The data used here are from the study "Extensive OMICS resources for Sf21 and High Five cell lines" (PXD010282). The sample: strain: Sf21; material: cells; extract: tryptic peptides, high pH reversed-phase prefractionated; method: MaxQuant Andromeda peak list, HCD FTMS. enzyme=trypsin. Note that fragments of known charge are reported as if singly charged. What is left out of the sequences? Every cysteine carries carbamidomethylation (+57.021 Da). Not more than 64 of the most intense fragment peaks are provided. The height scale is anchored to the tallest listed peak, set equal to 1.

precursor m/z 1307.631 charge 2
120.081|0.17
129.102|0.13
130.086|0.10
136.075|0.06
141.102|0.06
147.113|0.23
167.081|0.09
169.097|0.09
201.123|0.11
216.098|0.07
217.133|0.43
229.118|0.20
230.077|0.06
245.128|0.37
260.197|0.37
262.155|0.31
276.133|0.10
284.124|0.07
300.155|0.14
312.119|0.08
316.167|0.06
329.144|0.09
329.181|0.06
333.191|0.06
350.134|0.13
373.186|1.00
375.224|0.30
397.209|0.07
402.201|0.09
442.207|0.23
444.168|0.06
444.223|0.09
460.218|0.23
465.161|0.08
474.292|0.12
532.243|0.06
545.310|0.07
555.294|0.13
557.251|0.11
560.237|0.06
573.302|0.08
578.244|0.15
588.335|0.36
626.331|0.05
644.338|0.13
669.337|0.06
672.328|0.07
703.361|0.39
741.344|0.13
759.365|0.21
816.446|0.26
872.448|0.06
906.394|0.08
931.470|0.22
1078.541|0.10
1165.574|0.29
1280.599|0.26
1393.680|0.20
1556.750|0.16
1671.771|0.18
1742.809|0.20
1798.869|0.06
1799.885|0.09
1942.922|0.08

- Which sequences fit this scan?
  LDAPFQSLADYLDSFDIDNVDLK (very high, 99%)

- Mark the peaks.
  120.081 imm(F) | 129.102 y1-H2O | 130.086 y1-NH3 | 136.075 imm(Y) | 141.102 int AP-CO | 147.113 y1 | 169.097 int AP | 201.123 a2 | 216.098 int QS | 217.133 int PF-CO | 229.118 b2 | 230.077 int DN | 245.128 int PF | 260.197 y2 | 276.133 int FQ | 284.124 int DAP | 300.155 b3 | 316.167 int APF | 329.144 int DNV | 329.181 int QSL | 350.134 int ADY | 373.186 int PFQ | 375.224 y3 | 397.209 b4 | 444.223 int APFQ | 460.218 int PFQS | 465.161 int DSFD | 474.292 y4 | 573.302 int PFQSL | 588.335 y5 | 644.338 a6 | 672.328 b6 | 703.361 y6 | 759.365 b7 | 816.446 y7 | 872.448 b8 | 931.470 y8 | 1078.541 y9 | 1165.574 y10 | 1280.599 y11 | 1393.680 y12 | 1556.750 y13 | 1671.771 y14 | 1742.809 y15 | 1942.922 y17

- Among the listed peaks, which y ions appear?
  y1, y2, y3, y4, y5, y6, y7, y8, y9, y10, y11, y12, y13, y14, y15 and y17.

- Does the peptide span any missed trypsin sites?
  Missed sites: 0.

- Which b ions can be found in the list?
  b2, b3, b4, b6, b7 and b8.

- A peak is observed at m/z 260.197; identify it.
  m/z 260.197: y2, the last 2 residues (LK), charge 1+.